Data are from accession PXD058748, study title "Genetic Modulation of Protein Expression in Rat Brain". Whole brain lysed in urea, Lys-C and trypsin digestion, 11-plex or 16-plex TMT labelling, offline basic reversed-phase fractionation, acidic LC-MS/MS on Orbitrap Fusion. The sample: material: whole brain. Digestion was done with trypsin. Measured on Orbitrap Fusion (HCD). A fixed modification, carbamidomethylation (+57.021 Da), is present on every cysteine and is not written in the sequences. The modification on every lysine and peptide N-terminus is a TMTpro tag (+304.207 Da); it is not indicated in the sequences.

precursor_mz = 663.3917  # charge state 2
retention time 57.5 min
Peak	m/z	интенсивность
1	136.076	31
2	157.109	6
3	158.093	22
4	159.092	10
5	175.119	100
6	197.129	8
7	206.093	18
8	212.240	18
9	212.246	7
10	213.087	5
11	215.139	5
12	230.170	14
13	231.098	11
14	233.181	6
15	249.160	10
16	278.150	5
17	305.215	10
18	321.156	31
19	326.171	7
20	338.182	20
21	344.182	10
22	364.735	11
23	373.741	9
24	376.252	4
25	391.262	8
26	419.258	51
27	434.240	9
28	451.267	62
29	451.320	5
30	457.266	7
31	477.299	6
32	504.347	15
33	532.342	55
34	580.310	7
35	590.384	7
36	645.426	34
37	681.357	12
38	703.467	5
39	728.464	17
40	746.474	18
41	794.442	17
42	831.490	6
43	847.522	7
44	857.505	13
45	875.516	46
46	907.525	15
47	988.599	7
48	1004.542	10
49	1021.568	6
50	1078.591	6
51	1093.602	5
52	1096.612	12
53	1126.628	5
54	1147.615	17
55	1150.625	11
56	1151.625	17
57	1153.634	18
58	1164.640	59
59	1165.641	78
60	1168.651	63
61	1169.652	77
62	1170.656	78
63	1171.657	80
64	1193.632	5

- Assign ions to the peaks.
  m/z 136.076: imm(Y)
m/z 157.109: y1-H2O
m/z 158.093: y1-NH3
m/z 175.119: y1
m/z 197.129: int LT-H2O
m/z 213.087: int TE-H2O
m/z 215.139: int LT
m/z 231.098: int TE
m/z 305.215: cleaved tag
m/z 321.156: y2-NH3
m/z 326.171: int LTE-H2O
m/z 338.182: y2
m/z 344.182: int LTE
m/z 391.262: a1
m/z 419.258: b1
m/z 434.240: y3-NH3
m/z 451.267: y3
m/z 457.266: int ILTE
m/z 504.347: a2
m/z 532.342: b2
m/z 580.310: y4
m/z 645.426: b3
m/z 681.357: y5
m/z 728.464: b4-H2O
m/z 746.474: b4
m/z 794.442: y6
m/z 847.522: a5
m/z 857.505: b5-H2O
m/z 875.516: b5
m/z 907.525: y7
m/z 988.599: b6

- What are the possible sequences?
  NILTEIYR, 99%

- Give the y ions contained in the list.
  y1, y2, y3, y4, y5, y6 and y7.

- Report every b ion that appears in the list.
  b1, b2, b3, b4, b5 and b6.